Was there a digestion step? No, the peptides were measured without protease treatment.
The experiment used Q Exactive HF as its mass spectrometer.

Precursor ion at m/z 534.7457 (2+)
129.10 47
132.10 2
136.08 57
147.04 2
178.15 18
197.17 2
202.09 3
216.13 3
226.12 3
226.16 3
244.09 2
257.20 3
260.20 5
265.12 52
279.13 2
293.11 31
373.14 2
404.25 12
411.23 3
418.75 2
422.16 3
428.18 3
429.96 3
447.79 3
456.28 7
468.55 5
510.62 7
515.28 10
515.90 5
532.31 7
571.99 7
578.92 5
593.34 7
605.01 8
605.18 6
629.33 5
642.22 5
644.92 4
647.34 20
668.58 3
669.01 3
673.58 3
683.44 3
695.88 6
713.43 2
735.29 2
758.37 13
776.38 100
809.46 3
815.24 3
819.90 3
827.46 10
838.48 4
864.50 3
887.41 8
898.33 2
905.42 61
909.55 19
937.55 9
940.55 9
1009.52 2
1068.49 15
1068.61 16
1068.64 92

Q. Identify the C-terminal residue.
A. Leucine or isoleucine, symbol L/I.

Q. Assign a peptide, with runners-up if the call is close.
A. YEEDQGSKL
Reliability: very high, 99%
Competing matches: none in contention

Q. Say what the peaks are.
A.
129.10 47 unknown
132.10 2 y1+
136.08 57 Y immonium
147.04 2 unknown
178.15 18 unknown
197.17 2 unknown
202.09 3 unknown
216.13 3 internal SK
226.12 3 unknown
226.16 3 unknown
244.09 2 internal DQ
257.20 3 unknown
260.20 5 y2+
265.12 52 a2+
279.13 2 unknown
293.11 31 b2+
373.14 2 internal EDQ
404.25 12 y4+
411.23 3 unknown
418.75 2 unknown
422.16 3 b3+
428.18 3 unknown
429.96 3 unknown
447.79 3 unknown
456.28 7 unknown
468.55 5 unknown
510.62 7 unknown
515.28 10 y5-NH3+
515.90 5 unknown
532.31 7 y5+
571.99 7 unknown
578.92 5 unknown
593.34 7 unknown
605.01 8 unknown
605.18 6 unknown
629.33 5 y6-H2O+
642.22 5 unknown
644.92 4 unknown
647.34 20 y6+
668.58 3 unknown
669.01 3 unknown
673.58 3 unknown
683.44 3 unknown
695.88 6 unknown
713.43 2 unknown
735.29 2 unknown
758.37 13 y7-H2O+
776.38 100 y7+
809.46 3 unknown
815.24 3 unknown
819.90 3 unknown
827.46 10 unknown
838.48 4 unknown
864.50 3 unknown
887.41 8 y8-H2O+
898.33 2 unknown
905.42 61 y8+
909.55 19 unknown
937.55 9 unknown
940.55 9 unknown
1009.52 2 unknown
1068.49 15 precursor+
1068.61 16 unknown
1068.64 92 unknown

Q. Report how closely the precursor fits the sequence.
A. The deviation from the calculated m/z of 534.7458 is -0.3 ppm.

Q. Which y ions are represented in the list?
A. y1, y2, y4, y5, y6, y7 and y8.